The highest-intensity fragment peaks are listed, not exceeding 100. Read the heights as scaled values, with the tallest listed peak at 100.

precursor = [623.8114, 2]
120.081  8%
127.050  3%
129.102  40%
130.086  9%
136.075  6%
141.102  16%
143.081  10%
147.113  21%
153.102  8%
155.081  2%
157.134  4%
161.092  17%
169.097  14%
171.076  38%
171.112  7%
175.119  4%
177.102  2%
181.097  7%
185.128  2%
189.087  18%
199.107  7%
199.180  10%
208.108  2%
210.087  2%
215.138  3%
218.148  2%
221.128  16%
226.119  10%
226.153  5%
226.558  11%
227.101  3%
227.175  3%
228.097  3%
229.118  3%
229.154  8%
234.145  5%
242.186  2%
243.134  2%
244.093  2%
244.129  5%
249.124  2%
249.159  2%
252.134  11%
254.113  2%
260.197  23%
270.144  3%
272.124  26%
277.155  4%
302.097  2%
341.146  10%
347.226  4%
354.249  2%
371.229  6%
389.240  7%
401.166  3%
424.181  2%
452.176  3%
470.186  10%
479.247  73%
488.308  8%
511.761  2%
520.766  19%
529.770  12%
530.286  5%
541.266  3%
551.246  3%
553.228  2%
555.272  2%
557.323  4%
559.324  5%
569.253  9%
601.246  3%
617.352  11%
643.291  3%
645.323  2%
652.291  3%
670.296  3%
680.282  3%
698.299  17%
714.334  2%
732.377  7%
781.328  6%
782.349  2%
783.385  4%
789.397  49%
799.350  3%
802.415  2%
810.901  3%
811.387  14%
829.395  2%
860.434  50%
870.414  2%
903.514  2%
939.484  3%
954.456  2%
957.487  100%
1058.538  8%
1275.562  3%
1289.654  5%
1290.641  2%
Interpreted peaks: y1 147.113, y2 260.197, y3 389.240, y4 488.308, y5 617.352, y6 732.377, y7 789.397, y8 860.434, y9 957.487, y9^2+ 479.247, y10 1058.538, y10^2+ 529.770, b2 189.087, y1-H2O 129.102, y1-NH3 130.086, y2-H2O 242.186, y3-H2O 371.229, y9-H2O 939.484, y10-H2O^2+ 520.766, b2-H2O 171.076, b3-H2O 272.124, a2 161.092, internal PA-CO 141.102, internal PA 169.097, internal TP-CO 171.112, internal TP-H2O 181.097, internal TP 199.107, internal EL-CO 215.138, internal PAG 226.119, internal EV 229.118, internal EL 243.134, internal AGD 244.093, internal TPA-H2O 252.134, internal TPA 270.144, internal GDE 302.097, internal PAGD 341.146, internal GDEV 401.166, internal PAGDE 470.186, internal PAGDEV 569.253
Possible identities:
- TSTPAGDEVELK	99%
Calculated mass: 1245.6089 Da
Precursor error: -0.5 ppm
Matched intensity: 72%
Residues whose order the peaks leave open: T1-S2

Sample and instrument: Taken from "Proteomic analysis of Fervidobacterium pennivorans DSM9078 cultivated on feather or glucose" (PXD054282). Sample species: Fervidobacterium pennivorans DSM 9078. Experimental condition: strain: DSM 9078; genome: CP003260. Digested with trypsin. Tandem mass spectra were obtained on Orbitrap Exploris 480.